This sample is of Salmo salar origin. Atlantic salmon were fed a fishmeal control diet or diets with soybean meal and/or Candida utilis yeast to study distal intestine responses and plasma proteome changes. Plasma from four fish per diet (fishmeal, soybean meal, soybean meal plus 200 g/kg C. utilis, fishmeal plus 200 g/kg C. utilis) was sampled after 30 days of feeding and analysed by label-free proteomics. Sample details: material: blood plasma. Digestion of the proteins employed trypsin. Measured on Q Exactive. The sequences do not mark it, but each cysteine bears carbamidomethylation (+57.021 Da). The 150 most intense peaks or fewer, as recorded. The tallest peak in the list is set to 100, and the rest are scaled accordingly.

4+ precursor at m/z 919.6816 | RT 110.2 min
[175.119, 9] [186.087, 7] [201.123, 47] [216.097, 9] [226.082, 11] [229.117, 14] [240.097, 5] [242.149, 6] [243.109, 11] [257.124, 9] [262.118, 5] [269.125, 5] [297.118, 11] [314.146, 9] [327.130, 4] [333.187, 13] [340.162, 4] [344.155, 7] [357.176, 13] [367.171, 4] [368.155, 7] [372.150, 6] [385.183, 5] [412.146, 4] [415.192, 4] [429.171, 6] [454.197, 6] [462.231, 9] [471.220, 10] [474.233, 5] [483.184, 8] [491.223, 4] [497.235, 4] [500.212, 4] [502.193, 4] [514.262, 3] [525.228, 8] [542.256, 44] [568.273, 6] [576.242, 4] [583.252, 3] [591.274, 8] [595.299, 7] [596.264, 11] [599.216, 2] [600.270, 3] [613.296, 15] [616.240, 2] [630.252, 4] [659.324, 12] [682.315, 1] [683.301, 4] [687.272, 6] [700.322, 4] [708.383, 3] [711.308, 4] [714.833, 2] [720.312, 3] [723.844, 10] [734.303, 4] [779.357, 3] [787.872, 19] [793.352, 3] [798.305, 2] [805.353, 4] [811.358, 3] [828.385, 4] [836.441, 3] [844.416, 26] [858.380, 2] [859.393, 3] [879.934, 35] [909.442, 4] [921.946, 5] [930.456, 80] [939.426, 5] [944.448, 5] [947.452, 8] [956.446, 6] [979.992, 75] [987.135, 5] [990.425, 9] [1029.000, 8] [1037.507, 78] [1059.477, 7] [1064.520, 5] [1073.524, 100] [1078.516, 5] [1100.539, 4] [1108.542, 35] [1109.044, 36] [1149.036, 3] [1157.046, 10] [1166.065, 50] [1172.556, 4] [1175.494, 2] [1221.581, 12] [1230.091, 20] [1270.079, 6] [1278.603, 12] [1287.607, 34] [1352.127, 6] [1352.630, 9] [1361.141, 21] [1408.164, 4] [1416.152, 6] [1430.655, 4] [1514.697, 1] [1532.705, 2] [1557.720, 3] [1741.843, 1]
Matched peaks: {"175.119": "y1+", "333.187": "y3+", "462.231": "y4+", "591.274": "y5+", "720.312": "y6+", "947.452": "y8+", "474.233": "y8++", "595.299": "y10++", "659.324": "y11++", "723.844": "y12++", "787.872": "y13++", "844.416": "y14++", "879.934": "y15++", "930.456": "y16++", "979.992": "y17++", "1037.507": "y18++", "1108.542": "y20++", "1230.091": "y22++", "229.117": "b2+", "357.176": "b3+", "471.220": "b4+", "542.256": "b5+", "613.296": "b6+", "700.322": "b7+", "828.385": "b8+", "956.446": "b9+", "859.393": "y7-NH3+", "1059.477": "y9-NH3+", "1172.556": "y10-NH3+", "714.833": "y12-H2O++", "1557.720": "y13-NH3+", "779.357": "y13-NH3++", "1741.843": "y15-NH3+", "921.946": "y16-NH3++", "1029.000": "y18-NH3++", "1064.520": "y19-NH3++", "1157.046": "y21-NH3++", "1221.581": "y22-NH3++", "1278.603": "y23-NH3++", "1352.127": "y24-NH3++", "1416.152": "y25-NH3++", "454.197": "b4-NH3+", "525.228": "b5-NH3+", "596.264": "b6-NH3+", "682.315": "b7-H2O+", "683.301": "b7-NH3+", "811.358": "b8-NH3+", "939.426": "b9-NH3+", "201.123": "a2+", "514.262": "a5+", "186.087": "internal-NA", "216.097": "internal-SQ", "242.149": "internal-IQ", "243.109": "internal-QN", "257.124": "internal-QQ", "262.118": "internal-FN", "314.146": "internal-QNA", "344.155": "internal-SQQ", "372.150": "internal-NAAD", "385.183": "internal-QNAA", "415.192": "internal-REE", "429.171": "internal-NENA", "491.223": "internal-SQQF", "1109.044": "y20++ isotope", "1352.630": "y24-NH3++ isotope"}
Best hit: DIQNAASQQFNENAADVTALQEQLEAREEESAR (confidence 0.99)
PTMs: none
Precursor error: -1.9 ppm
Intensity explained: 69%
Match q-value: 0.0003
Precursor neutral mass: 3674.697 Da
Stretches of unproven order: D1-I2, F10-N11, E12-N13, L24-E25, A26-R27, S31-A32